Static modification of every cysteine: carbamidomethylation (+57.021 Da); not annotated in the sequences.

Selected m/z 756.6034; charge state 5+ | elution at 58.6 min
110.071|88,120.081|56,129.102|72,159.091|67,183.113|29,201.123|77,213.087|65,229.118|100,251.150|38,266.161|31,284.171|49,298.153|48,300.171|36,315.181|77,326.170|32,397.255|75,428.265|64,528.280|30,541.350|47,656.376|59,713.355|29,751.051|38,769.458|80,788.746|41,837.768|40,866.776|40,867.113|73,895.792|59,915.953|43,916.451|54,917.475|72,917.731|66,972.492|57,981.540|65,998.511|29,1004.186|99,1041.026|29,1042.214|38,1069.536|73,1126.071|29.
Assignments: 284.171 = y2 +HK | 397.255 = y3 +I | 915.953 = y15++ | 972.492 = y16++ +I | 1041.026 = y17++ +H | 1069.536 = y18++ +G | 713.355 = y18+++ | 1126.071 = y19++ +L | 751.051 = y19+++ | 788.746 = y20+++ +L | 837.768 = y21+++ +F | 866.776 = y22+++ +S | 895.792 = y23+++ +S | 1004.186 = y26+++ +PDI | 229.118 = b2 +ID | 528.280 = b4 +IW | 656.376 = b5 +K | 769.458 = b6 +I | 981.540 = b8 +PD | 129.102 = y1-H2O | 266.161 = y2-H2O | 201.123 = a2 | 213.087 = int PD | 251.150 = int HI | 300.171 = int IW | 315.181 = int WK | 326.170 = int IPD | 428.265 = int IWK | 541.350 = int IWKI | 110.071 = imm. H | 120.081 = imm. F | 159.091 = imm. W | 867.113 = y22+++ iso1 | 916.451 = y15++ iso1
Suggested sequence: IDIWKIPDISSFLLGHIEGSDMVRFHLFDIHK
P(correct): 99%
Not ruled out: none in contention
Calculated mass: 3777.9705 Da; Mass error: +2.7 ppm; Cleavages seen: 16 of 31; Protein: Protein O-mannose kinase (POMK, Q9H5K3); Protein positions: 280-311; Organism: Homo sapiens; Order not fixed by the main ion series: I1-D2, I3-W4, P7-D8, E18-D29, H31-K32

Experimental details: The sample was prepared from Homo sapiens. The enzyme used for digestion was trypsin. Fragmentation | HCD.